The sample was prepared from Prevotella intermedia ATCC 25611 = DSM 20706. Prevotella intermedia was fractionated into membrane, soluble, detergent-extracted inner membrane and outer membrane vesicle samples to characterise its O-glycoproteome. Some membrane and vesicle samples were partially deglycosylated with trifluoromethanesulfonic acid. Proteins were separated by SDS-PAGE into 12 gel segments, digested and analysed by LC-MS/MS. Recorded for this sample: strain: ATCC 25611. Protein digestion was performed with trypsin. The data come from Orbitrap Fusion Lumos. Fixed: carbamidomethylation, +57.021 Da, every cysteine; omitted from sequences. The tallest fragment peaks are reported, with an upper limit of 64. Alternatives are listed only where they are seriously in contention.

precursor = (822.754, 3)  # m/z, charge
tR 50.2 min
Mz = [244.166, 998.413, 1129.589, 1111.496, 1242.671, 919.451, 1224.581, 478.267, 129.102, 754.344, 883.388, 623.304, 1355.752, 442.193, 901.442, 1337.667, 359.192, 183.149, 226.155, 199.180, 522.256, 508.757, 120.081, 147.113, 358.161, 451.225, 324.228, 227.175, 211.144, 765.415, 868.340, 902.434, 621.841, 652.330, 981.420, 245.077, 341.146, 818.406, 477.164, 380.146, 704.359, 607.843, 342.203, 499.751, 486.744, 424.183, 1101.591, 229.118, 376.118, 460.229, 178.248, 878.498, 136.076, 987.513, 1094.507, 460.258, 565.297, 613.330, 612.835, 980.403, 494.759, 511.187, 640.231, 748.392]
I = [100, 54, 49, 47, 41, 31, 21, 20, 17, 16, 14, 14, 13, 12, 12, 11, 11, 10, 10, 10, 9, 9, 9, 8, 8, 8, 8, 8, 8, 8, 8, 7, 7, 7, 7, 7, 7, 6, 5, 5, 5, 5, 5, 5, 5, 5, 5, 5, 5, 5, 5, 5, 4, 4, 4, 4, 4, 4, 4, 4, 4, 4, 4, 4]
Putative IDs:
- KTTFPENTPILILDEMTYDPK | very high
Mods: none; Formula: C112H176N24O36S; Monoisotopic mass: 2465.2400 Da; Bonds covered: 16 of 20; Observed mass: 2465.240 Da; Stretches of unproven order: K1-F4, P5-E6
Ions assigned:
y1	147.11
y2	244.17
y3	359.19
y4	522.26
y5	623.30
y6	754.34
y7	883.39
y7^2	442.19
y8	998.41
y9	1111.50
y10	1224.58
y11	1337.67
b4	478.27
b6	704.36
b7	818.41
b8	919.45
b8^2	460.23
b9^2	508.76
b10	1129.59
b10^2	565.30
b11	1242.67
b11^2	621.84
b12	1355.75
y1-H2O	129.10
y2-H2O	226.16
y8-H2O	980.40
b4-H2O	460.26
b8-H2O	901.44
b8-NH3	902.43
b8-H2O^2	451.23
b9-H2O^2	499.75
b11-H2O^2	612.84
b11-NH3^2	613.33
a10	1101.59
internal PI-CO	183.15
internal IL-CO	199.18
internal PI	211.14
internal IL	227.18
internal LD	229.12
internal DE	245.08
internal PIL	324.23
internal PEN	341.15
internal ILD	342.20
internal LDE	358.16
internal DEM	376.12
internal TYD	380.15
internal DEMT	477.16
internal MTYD	511.19
internal PENTPI	652.33
imm F	120.08
imm Y	136.08